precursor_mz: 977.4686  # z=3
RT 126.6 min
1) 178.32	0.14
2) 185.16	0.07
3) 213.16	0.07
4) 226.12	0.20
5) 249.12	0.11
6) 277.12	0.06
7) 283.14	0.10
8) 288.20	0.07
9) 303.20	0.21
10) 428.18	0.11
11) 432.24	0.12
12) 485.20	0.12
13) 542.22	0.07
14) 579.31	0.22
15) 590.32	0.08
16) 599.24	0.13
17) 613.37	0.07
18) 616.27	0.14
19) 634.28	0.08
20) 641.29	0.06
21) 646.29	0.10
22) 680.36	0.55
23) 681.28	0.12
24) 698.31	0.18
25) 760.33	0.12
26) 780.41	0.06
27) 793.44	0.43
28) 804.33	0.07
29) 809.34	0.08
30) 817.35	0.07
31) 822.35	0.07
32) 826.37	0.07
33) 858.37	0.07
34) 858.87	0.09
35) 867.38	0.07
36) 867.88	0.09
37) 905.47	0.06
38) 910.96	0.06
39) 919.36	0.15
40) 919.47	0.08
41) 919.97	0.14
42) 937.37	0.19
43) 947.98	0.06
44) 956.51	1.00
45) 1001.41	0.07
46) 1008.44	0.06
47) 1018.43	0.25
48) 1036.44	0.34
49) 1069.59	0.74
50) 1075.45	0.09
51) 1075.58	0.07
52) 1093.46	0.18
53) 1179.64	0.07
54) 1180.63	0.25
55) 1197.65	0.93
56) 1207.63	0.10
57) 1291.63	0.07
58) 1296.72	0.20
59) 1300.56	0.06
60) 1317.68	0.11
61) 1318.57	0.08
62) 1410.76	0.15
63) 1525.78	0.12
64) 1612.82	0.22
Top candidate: EFNKDGMDVGPQSDNVQLYITFEGVK - near certain, 99%
Chemical formula: C129H196N32O44S
Calculated monoisotopic mass: 2929.3804 Da
Share of listed intensity explained: 81%
Backbone bonds with an ion: 18 of 25
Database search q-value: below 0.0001
Observed mass: 2929.384 Da
Annotated peaks:
- 226.12: internal PQ
- 249.12: a2
- 277.12: b2
- 283.14: internal GPQ
- 303.20: y3
- 428.18: internal PQSD
- 432.24: y4
- 542.22: internal PQSDN
- 579.31: y5
- 590.32: y10-H2O^2
- 616.27: b5-H2O
- 634.28: b5
- 641.29: internal PQSDNV
- 680.36: y6
- 793.44: y7
- 804.33: b7-H2O
- 822.35: b7
- 858.37: b16-H2O^2
- 858.87: b16-NH3^2
- 867.38: b16^2
- 867.88: b16^2 M+1
- 910.96: y16-NH3^2
- 919.36: b8-H2O
- 919.47: y16^2
- 919.97: y16^2 M+1
- 937.37: b8
- 947.98: y17^2
- 956.51: y8
- 1008.44: a9
- 1018.43: b9-H2O
- 1036.44: b9
- 1069.59: y9
- 1075.45: b10-H2O
- 1093.46: b10
- 1179.64: y10-H2O
- 1180.63: y10-NH3
- 1197.65: y10
- 1296.72: y11
- 1300.56: b12-H2O
- 1318.57: b12
- 1410.76: y12
- 1525.78: y13
- 1612.82: y14

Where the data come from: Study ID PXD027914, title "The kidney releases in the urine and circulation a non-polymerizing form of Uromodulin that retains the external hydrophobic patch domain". The sample: organism: Homo sapiens; method: Orbitrap Fusion Lumos, trypsin digest, EThcD. Cleaved with trypsin. The fragments were produced by HCD.